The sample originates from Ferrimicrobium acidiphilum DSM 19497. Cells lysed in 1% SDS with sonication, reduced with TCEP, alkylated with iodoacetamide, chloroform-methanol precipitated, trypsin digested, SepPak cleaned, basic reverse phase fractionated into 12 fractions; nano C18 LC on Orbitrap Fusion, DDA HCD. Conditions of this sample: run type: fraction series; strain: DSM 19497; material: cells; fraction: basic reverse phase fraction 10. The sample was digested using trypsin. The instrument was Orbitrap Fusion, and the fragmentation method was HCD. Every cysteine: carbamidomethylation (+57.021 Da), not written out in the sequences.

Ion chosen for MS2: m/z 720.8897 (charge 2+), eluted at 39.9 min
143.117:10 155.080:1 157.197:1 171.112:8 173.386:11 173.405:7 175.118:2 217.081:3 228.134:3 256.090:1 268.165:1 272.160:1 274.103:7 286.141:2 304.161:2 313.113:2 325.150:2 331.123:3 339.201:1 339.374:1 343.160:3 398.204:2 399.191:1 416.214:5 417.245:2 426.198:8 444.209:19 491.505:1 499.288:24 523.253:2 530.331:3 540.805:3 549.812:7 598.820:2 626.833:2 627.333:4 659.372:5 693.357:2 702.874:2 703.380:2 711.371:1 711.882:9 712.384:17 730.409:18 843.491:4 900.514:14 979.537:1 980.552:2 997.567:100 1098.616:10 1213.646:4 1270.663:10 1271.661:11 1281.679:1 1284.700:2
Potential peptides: {"GLGDTPGLAELLER": 0.99}
Elemental formula: C62H105N17O22
Calculated monoisotopic mass: 1439.7620 Da
Error: +2.0 ppm
Bonds covered: 12 of 13
Protein's organism: Ferrimicrobium acidiphilum
Observed mass: 1439.765 Da
Order taken from the database: G1-L2
Labelled peaks: 175.12 = y1, 304.16 = y2, 417.25 = y3, 530.33 = y4, 659.37 = y5, 730.41 = y6, 843.49 = y7, 900.51 = y8, 997.57 = y9, 499.29 = y9^2, 1098.62 = y10, 549.81 = y10^2, 1213.65 = y11, 1270.66 = y12, 171.11 = b2, 228.13 = b3, 343.16 = b4, 444.21 = b5, 711.37 = b8, 540.81 = y10-H2O^2, 626.83 = y12-H2O^2, 325.15 = b4-H2O, 426.20 = b5-H2O, 523.25 = b6-H2O, 693.36 = b8-H2O, 143.12 = a2, 416.21 = a5, 711.88 = parent-H2O^2, 155.08 = internal PG, 217.08 = internal DT, 268.17 = internal PGL, 274.10 = internal GDT, 286.14 = internal LGD, 339.20 = internal PGLA, 1271.66 = y12+i